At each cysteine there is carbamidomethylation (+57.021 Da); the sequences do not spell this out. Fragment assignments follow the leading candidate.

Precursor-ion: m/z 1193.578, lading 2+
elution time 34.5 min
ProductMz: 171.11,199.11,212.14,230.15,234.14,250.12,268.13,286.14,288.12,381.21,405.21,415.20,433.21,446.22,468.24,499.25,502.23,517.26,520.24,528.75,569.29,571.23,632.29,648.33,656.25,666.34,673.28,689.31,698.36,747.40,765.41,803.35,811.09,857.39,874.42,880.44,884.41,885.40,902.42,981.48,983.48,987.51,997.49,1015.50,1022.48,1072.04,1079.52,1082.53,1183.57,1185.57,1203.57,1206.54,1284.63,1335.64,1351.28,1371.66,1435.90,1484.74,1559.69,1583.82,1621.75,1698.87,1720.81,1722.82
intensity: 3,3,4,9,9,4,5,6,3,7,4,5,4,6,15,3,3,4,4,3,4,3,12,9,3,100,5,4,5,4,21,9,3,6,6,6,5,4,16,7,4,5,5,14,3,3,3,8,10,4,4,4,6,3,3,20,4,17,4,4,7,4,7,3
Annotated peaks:
- y(6), 666.34
- y(7), 765.41
- y(13), 1371.66
- y(14), 1484.74
- b(9), 902.42
- y(4), 468.24
- b(10), 1015.50
- b(6), 632.29
- y(11), 1183.57
- y(2), 234.14
- b(8), 803.35
- y(6)-H2O, 648.33
- b(2), 230.15
- y(10), 1082.53
- b(16), 1621.75
- b(17), 1720.81
- y(9), 981.48
- y(3), 381.21
- y(8), 880.44
- a(9), 874.42
- y(12), 1284.63
- b(4), 446.22
- internal-PTS, 286.14
- internal-PTS-H2O, 268.13
- b(10)-H2O, 997.49
- b(9)-H2O, 884.41
- y(15), 1583.82
- b(7), 689.31
- b(9)-NH3, 885.40
- internal-PTSFS, 520.24
- b(5), 517.26
- internal-PTSF, 433.21
- b(12)-H2O, 1185.57
- y(5), 569.29
- b(2)-H2O, 212.14
- y(7)-H2O, 747.40
- b(12), 1203.57
- internal-PT-CO, 171.11
- b(5)-H2O, 499.25
- internal-PT, 199.11
- internal-TDA, 288.12
Match: TKTDADGNVISTTTTDVPTSFSK
Estimated confidence: secure, 99%
Elemental formula: C100H164N26O41 | Intensity explained: 82% | Cleavages seen: 19 of 22 | Protein: Porin (Fjoh_1779, A5FJ03) | Position in protein: 308-330 | Taxon: Flavobacterium johnsoniae | Stretches of unproven order: T1-K2, T3-D4, S22-K23

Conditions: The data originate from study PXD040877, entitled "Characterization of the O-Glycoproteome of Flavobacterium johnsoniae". The sample derives from Flavobacterium johnsoniae UW101. Experimental condition: strain: UW101; extract: SDS-PAGE gel bands, trypsin digest. The proteins underwent trypsin digestion. The instrument used was Orbitrap Fusion Lumos.